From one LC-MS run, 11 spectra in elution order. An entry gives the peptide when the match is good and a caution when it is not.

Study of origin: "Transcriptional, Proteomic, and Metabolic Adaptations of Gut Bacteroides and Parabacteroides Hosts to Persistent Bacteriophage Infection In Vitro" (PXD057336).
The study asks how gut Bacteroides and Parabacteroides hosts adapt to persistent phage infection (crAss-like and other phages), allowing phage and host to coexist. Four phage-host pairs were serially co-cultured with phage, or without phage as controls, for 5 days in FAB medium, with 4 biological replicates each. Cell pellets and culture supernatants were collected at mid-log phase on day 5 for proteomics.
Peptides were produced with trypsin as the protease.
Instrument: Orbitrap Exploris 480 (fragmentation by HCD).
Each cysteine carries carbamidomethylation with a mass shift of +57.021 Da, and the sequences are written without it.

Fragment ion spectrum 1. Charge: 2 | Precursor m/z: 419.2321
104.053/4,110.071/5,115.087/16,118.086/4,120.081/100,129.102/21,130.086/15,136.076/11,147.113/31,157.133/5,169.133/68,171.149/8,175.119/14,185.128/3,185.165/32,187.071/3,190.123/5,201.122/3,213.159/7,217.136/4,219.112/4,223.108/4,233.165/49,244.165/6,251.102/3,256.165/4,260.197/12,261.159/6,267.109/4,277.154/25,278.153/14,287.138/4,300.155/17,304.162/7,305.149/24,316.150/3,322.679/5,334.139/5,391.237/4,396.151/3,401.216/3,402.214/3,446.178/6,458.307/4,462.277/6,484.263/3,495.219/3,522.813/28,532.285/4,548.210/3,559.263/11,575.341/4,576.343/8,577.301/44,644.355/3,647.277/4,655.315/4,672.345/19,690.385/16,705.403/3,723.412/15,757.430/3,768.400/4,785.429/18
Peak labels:
  104.05 imm. M
  120.08 imm. F
  129.10 y1-H2O
  130.09 y1-NH3
  147.11 y1
  233.17 a2
  261.16 b2
  278.15 y2
  300.16 int. IDA
  391.24 y3
  462.28 y4
  577.30 y5
  690.39 y6
Match: FIDALMK
Posterior probability: 0.98
Could also be: -
Modified residues: none
Cleavages seen: 6 of 6
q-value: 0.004
Order taken from the database: none

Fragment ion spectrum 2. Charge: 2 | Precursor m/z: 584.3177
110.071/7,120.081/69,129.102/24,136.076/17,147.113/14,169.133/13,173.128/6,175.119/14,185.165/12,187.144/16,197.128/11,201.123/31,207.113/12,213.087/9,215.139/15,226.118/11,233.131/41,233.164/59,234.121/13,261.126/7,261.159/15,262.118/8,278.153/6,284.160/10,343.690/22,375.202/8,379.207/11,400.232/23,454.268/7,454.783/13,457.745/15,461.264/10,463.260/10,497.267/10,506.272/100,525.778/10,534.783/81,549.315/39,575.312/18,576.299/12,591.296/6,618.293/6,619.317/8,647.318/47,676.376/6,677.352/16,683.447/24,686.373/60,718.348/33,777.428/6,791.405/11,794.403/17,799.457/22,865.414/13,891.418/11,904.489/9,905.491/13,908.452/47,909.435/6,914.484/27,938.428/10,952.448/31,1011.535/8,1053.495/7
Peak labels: -
Match: not identified

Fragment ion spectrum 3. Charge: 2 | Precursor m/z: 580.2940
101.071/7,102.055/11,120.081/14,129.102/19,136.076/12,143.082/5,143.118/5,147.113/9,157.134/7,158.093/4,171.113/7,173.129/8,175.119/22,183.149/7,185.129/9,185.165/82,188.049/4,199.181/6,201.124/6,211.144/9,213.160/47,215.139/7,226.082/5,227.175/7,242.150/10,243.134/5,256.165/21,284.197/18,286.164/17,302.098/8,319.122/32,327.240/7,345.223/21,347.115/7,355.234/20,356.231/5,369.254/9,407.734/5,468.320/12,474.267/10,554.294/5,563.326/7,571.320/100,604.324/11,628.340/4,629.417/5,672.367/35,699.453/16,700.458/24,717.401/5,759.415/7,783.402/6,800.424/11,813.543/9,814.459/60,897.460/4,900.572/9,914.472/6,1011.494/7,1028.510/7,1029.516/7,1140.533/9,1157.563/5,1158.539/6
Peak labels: -
Match: unassigned
A peptide near this m/z would explain some peaks: IVAALLENNQTPEGIR, charge 3, m/z 579.99; its peaks: y1 175.12, b2 213.16, b3 284.20, y3 345.22, b4 355.23, b5 468.32, y4 474.27, y5 571.32, y6 672.37, y7 800.42, y8 914.47, y9 1028.51

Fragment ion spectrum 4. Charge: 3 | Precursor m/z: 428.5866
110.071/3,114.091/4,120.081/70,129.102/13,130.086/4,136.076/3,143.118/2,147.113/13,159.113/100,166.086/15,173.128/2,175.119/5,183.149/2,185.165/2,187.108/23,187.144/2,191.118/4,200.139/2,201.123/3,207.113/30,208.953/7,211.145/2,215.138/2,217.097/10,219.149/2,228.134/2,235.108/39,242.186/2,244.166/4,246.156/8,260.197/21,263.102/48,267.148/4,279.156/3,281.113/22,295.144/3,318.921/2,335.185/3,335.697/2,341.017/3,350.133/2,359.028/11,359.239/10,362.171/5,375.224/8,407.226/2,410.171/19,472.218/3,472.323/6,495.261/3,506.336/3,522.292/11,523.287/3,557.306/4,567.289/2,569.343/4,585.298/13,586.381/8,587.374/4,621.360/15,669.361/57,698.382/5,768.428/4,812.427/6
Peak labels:
  175.12 y1
  246.16 y2
  359.24 y3
  472.22 b4
  472.32 y4
  557.31 a5
  567.29 b5-H2O
  569.34 y5-NH3
  585.30 b5
  698.38 b6
  812.43 b7
Match: EREGLLNLLAR
Posterior probability: 0.90
Could also be: -
Modified residues: none
Cleavages seen: 7 of 10
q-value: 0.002
Order taken from the database: E1-G4

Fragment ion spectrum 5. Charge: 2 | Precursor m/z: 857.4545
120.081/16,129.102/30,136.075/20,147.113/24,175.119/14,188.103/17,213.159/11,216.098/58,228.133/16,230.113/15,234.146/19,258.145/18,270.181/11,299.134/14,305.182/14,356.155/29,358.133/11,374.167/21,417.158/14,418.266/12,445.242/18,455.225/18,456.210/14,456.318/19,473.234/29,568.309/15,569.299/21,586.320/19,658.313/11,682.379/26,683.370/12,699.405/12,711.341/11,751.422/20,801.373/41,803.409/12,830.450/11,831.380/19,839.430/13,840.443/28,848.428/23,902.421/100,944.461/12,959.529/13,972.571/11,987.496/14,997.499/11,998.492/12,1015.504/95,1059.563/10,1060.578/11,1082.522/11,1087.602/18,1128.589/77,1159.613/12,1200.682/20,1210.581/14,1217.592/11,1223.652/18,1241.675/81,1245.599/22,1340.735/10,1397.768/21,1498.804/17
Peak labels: -
Match: no confident match

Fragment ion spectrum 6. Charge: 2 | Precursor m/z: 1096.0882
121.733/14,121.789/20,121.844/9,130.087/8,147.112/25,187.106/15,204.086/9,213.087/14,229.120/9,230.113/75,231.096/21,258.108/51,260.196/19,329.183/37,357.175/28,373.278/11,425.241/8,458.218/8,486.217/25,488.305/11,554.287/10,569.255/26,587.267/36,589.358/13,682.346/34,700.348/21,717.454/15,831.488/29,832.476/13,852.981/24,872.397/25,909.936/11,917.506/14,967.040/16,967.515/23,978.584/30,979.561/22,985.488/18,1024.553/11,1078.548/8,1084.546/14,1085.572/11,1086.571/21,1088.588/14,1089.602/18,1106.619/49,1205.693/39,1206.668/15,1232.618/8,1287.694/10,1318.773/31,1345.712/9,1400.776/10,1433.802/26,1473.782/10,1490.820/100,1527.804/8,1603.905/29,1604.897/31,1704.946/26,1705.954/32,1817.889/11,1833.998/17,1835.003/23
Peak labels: -
Match: unassigned
A peptide near this m/z would explain some peaks: AADVETLGDLVQFNKTDLLK, charge 2, m/z 1095.58; its peaks: y1 147.11, b3 258.11, y2 260.20, b4 357.18, y3 373.28, b5 486.22, y4 488.31, b6 587.27, y5 589.36, b7 700.35, y6 717.45, y7 831.49, b9 872.40, b10 985.49, b11 1084.55, y9 1106.62, y10 1205.69, y11 1318.77, y12 1433.80, y13 1490.82, y14 1603.91, y15 1704.95, b17 1817.89, y16 1834.00

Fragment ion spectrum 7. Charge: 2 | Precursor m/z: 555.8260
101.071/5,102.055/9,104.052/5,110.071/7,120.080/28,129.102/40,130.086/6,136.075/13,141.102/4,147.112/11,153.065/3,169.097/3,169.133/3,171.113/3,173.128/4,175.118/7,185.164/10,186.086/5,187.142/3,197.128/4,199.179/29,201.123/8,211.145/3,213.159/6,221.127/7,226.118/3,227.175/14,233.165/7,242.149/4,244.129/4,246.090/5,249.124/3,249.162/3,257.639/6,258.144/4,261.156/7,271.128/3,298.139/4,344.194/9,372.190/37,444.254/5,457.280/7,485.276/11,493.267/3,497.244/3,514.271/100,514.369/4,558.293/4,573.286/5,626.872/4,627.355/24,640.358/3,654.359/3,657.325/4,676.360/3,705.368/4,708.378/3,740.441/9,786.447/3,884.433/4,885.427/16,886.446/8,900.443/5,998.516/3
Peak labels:
  102.06 imm. E
  129.10 y1-H2O
  130.09 y1-NH3
  147.11 y1
  244.13 y2-NH3
  258.14 b2
  261.16 y2
  640.36 b6
  740.44 y7
Match: KEITAPLPNK
Posterior probability: 0.45
Could also be: -

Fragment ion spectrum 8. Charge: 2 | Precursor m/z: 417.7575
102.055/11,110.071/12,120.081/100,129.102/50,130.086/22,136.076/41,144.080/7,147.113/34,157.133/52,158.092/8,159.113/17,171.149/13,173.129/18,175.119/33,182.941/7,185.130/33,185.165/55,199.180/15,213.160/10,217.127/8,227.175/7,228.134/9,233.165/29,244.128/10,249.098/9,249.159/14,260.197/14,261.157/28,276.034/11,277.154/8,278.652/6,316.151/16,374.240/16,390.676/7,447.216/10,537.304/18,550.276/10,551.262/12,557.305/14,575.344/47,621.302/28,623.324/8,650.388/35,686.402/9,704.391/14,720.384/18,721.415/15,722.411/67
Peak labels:
  129.10 y1-H2O
  130.09 y1-NH3
  136.08 imm. Y
  147.11 y1
  157.13 a2
  185.13 b2
  244.13 y2-NH3
  261.16 y2
  374.24 y3
  537.30 y4
  650.39 y5
Match: LALYINK
Posterior probability: 0.95
Could also be: -
Modified residues: none
Cleavages seen: 5 of 6
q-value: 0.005
Order taken from the database: L1-A2

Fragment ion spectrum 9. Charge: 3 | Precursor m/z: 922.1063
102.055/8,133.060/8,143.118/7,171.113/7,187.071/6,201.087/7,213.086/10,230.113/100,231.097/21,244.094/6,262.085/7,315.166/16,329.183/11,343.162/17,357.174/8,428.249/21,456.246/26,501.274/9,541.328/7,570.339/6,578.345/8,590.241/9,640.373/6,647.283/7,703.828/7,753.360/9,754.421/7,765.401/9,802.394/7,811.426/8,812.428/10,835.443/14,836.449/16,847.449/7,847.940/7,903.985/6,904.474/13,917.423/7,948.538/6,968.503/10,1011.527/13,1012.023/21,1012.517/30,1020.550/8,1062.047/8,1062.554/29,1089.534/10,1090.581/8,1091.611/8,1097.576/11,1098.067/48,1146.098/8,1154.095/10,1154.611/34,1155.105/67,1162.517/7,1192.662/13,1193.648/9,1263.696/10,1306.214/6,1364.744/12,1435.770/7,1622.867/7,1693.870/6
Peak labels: -
Match: unassigned

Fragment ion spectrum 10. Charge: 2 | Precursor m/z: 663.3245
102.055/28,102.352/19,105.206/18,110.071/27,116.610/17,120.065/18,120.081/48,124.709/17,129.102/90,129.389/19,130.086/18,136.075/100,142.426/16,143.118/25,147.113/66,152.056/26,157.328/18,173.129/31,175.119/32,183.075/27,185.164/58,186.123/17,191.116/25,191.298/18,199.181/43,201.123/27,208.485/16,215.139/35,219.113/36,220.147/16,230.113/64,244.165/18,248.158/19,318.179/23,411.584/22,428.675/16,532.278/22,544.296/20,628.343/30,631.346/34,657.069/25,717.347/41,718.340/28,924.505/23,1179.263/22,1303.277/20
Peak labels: -
Match: no reliable match

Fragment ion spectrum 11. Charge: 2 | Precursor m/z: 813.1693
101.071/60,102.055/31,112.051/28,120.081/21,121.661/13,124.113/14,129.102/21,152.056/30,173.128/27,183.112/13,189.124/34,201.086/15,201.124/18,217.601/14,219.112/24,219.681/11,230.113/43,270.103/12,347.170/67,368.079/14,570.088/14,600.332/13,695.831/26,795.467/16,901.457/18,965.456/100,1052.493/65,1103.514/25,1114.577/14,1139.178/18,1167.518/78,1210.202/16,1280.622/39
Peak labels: -
Match: unassigned